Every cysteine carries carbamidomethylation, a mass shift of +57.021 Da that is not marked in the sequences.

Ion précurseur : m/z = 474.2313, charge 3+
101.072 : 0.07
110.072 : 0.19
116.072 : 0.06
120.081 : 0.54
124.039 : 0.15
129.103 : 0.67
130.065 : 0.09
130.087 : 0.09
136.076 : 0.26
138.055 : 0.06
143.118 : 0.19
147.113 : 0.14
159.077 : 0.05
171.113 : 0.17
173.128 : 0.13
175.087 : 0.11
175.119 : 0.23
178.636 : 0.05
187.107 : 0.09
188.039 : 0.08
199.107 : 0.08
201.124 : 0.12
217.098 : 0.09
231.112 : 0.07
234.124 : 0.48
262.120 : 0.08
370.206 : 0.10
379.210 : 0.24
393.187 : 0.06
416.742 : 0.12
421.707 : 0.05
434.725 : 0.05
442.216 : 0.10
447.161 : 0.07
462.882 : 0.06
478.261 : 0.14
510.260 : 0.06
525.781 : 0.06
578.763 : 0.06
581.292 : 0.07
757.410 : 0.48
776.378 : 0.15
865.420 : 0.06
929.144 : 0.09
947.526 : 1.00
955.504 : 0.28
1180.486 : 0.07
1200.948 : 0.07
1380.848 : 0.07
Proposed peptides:
#1 NFGM(ox)PTPHGYRK: 0.90
Theoretical neutral mass: 1419.6718 Da
Explained intensity: 47%
Backbone bonds with an ion: 4 of 11
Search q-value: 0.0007
Peak labels: 110.072 = H immonium; 120.081 = F immonium; 129.103 = y1-H2O; 130.087 = y1-NH3; 136.076 = Y immonium; 147.113 = y1; 234.124 = a2; 262.120 = b2; 379.210 = y6++; 393.187 = int TPHG; 478.261 = y8++; 757.410 = y6; 955.504 = y8

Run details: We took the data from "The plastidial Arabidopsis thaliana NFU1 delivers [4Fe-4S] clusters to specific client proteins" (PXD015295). organism=Arabidopsis thaliana. Experimental condition: material: seedlings; time: 14 days; extract: anti-GFP co-immunoprecipitate. Peptides were generated by digestion with trypsin. Mass spectrometer used: Q Exactive. Peaks come from MaxQuant's processed lists, in which most multiply charged fragments are given as 1+.